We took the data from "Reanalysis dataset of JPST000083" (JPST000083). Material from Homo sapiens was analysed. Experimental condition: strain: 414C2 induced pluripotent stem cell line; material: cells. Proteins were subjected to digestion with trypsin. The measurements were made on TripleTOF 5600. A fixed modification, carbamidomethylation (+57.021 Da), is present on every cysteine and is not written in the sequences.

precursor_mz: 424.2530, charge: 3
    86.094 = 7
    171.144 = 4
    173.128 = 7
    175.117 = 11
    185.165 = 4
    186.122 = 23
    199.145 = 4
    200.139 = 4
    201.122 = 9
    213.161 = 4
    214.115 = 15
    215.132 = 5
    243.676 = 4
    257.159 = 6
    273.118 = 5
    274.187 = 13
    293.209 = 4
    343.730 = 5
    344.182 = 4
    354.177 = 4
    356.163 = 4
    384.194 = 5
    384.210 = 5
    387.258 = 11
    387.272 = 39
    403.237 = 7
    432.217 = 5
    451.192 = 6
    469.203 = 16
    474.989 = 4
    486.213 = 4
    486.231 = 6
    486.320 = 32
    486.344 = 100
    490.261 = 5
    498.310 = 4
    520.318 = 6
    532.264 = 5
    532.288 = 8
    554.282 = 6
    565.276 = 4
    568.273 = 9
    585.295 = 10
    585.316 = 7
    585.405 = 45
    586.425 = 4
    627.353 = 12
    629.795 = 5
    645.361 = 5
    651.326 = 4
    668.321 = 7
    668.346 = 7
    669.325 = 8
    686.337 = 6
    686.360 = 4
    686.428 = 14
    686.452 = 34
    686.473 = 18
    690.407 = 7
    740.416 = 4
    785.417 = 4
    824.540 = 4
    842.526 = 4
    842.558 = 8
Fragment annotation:
mz,ion
175.117,y1
274.187,y2
387.272,y3
486.344,y4
243.676,y4(2+)
585.405,y5
293.209,y5(2+)
686.452,y6
343.730,y6(2+)
842.558,y8
214.115,b2
486.231,b6
585.295,b7
686.337,b8
785.417,b9
257.159,y2-NH3
824.540,y8-H2O
520.318,y11-H2O(2+)
469.203,b6-NH3
568.273,b7-NH3
668.346,b8-H2O
669.325,b8-NH3
186.122,a2
173.128,internal VT-CO
185.165,internal VI-CO
199.145,internal VV
201.122,internal VT
213.161,internal VI
273.118,internal GSAG
86.094,imm L/I
Suggested sequence: NVGSAGVTVVIVR (99%)
Modifications: none | Calculated mass: 1269.7405 Da | Share of listed intensity explained: 65% | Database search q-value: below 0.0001 | Protein match: Phosphoserine aminotransferase (PSAT1, Q9Y617) | Position in protein: 201-213 | Organism: Homo sapiens | Precursor neutral mass: 1269.737 Da